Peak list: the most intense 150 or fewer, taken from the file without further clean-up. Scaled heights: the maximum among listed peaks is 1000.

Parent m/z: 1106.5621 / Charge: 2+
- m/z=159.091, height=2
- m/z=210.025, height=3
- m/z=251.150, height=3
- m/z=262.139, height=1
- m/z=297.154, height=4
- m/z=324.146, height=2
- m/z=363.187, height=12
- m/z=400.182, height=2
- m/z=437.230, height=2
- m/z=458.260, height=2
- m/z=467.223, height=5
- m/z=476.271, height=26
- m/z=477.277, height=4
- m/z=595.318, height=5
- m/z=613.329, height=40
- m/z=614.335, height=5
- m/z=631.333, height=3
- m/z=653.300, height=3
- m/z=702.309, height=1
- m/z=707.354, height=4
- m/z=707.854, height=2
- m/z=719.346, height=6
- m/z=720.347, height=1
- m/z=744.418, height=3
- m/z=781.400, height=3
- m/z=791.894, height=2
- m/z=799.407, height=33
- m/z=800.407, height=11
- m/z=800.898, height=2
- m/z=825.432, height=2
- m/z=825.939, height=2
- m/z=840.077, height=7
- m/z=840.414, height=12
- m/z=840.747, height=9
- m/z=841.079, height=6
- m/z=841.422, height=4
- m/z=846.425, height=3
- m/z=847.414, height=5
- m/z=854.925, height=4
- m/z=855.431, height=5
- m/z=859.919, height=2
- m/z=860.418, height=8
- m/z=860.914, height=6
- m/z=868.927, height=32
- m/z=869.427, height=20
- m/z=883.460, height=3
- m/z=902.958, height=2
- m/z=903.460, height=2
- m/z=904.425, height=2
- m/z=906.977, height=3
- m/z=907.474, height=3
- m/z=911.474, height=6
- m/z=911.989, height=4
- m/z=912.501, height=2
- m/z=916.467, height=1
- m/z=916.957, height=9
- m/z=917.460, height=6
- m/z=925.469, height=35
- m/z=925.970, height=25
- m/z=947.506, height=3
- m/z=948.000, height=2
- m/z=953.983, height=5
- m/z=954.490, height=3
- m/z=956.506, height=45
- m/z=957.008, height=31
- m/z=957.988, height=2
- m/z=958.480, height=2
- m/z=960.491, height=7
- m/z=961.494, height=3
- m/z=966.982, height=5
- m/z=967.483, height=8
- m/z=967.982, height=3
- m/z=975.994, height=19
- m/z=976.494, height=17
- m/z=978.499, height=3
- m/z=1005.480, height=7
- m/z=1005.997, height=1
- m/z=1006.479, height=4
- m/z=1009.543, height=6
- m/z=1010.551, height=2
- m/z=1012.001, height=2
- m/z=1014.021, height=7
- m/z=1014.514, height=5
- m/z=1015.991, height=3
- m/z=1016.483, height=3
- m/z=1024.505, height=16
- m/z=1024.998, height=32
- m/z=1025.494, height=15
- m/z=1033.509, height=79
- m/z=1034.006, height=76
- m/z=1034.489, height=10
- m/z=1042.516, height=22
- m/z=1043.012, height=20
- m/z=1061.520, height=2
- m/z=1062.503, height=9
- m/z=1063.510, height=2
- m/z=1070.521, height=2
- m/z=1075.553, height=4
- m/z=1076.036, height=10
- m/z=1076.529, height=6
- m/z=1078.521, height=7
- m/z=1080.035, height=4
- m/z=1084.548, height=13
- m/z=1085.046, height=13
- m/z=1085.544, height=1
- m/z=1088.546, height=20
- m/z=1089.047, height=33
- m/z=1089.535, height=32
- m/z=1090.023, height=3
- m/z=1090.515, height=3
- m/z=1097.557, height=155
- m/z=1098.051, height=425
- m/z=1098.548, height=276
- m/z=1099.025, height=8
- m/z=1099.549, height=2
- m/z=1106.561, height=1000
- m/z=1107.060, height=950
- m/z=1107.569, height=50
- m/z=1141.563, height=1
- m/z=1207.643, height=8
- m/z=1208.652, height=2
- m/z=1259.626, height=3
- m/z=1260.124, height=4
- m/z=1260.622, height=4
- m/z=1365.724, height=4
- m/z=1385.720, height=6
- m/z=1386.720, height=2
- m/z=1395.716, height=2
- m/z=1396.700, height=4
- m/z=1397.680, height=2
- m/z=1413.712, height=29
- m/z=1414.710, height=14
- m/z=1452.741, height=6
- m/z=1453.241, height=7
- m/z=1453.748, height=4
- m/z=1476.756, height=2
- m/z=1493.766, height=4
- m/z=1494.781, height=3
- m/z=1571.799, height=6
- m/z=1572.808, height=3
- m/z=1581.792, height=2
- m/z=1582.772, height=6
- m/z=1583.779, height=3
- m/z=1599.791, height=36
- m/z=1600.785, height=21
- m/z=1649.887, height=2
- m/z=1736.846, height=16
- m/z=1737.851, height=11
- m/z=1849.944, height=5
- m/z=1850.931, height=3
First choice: QGDVYRQGTTPPIWHLTDK
Match probability: 99%
Molecular formula: C99H150N28O30
Calculated monoisotopic mass: 2211.1073 Da
Error: +1.1 ppm
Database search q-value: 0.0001
Protein: Double-stranded RNA-specific adenosine deaminase (ADAR, P55265)
Stretches of unproven order: Q1-G2, T10-P11, P12-I13
Assignments: 159.091: imm W | 251.150: internal HL | 262.139: y2 | 324.146: internal WH | 363.187: y3 | 400.182: b4 | 437.230: internal IWH | 458.260: y4-H2O | 467.223: internal HLTD | 476.271: y4 | 477.277: y4 M+1 | 595.318: y5-H2O | 613.329: y5 | 614.335: y5 M+1 | 631.333: internal PPIWH | 707.354: b13^2 | 707.854: b13^2 M+1 | 719.346: b6 | 720.347: b6 M+1 | 744.418: internal PPIWHL | 781.400: y6-H2O | 799.407: y6 | 800.407: y6 M+1 | 859.919: b15-H2O^2 | 860.418: b15-NH3^2 | 860.914: b15-NH3^2 M+1 | 868.927: b15^2 | 869.427: b15^2 M+1 | 904.425: b8 | 906.977: y15^2 | 907.474: y15^2 M+1 | 916.467: b16-H2O^2 | 916.957: b16-NH3^2 | 917.460: b16-NH3^2 M+1 | 925.469: b16^2 | 925.970: b16^2 M+1 | 947.506: y16-H2O^2 | 948.000: y16-H2O^2 M+1 | 956.506: y16^2 | 957.008: y16^2 M+1 | 966.982: b17-H2O^2 | 967.483: b17-NH3^2 | 967.982: b17-NH3^2 M+1 | 975.994: b17^2 | 976.494: b17^2 M+1 | 1005.480: b9 | 1006.479: b9 M+1 | 1009.543: y8 | 1010.551: y8 M+1 | 1014.021: y17^2 | 1014.514: y17^2 M+1 | 1024.505: b18-H2O^2 | 1024.998: b18-NH3^2 | 1025.494: b18-NH3^2 M+1 | 1033.509: b18^2 | 1034.006: b18^2 M+1 | 1097.557: parent-H2O^2 | 1098.051: parent-NH3^2 | 1098.548: parent-NH3^2 M+1 | 1106.561: parent^2 | 1107.060: parent^2 M+1 | 1107.569: parent^2 M+2 | 1207.643: y10 | 1208.652: y10 M+1 | 1365.724: y12 | 1385.720: a13 | 1386.720: a13 M+1 | 1413.712: b13 | 1414.710: b13 M+1 | 1476.756: y13-NH3 | 1493.766: y13 | 1494.781: y13 M+1 | 1571.799: a14 | 1572.808: a14 M+1 | 1581.792: b14-H2O | 1582.772: b14-NH3 | 1583.779: b14-NH3 M+1 | 1599.791: b14 | 1600.785: b14 M+1 | 1649.887: y14 | 1736.846: b15 | 1737.851: b15 M+1 | 1849.944: b16 | 1850.931: b16 M+1

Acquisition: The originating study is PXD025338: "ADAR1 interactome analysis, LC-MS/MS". Source species: Homo sapiens. Sample conditions: strain: HEK-293T; material: cells. The protease used was trypsin. Mass spectrometer Q Exactive, fragmentation HCD.